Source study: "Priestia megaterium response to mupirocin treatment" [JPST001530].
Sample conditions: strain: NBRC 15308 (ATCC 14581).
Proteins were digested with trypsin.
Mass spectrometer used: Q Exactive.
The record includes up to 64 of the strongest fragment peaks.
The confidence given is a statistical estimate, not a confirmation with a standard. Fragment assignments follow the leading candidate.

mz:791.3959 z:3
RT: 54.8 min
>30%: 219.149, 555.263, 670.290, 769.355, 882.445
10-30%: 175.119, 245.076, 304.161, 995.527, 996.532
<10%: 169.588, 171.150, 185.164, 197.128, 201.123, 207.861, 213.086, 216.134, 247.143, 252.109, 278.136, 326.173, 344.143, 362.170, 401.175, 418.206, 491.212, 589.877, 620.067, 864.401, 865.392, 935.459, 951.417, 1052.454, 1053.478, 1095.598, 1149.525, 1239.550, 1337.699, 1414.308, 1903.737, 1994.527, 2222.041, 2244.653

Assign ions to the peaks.
175.119 (y1 +R) | 304.161 (y2 +E) | 418.206 (y3 +N) | 555.263 (y4 +H) | 278.136 (y4(2+)) | 670.290 (y5 +D) | 769.355 (y6 +V) | 882.445 (y7 +L) | 995.527 (y8 +I) | 247.143 (b2 +FV) | 362.170 (b3 +D) | 491.212 (b4 +E) | 401.175 (y3-NH3) | 219.149 (a2) | 216.134 (int. SK) | 245.076 (int. DE) | 252.109 (int. HN) | 344.143 (int. VDE)

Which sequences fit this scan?
FVDEVSKETNEVILVDHNER, 0.99

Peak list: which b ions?
b2, b3 and b4.

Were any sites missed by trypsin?
1 left uncut: after K7.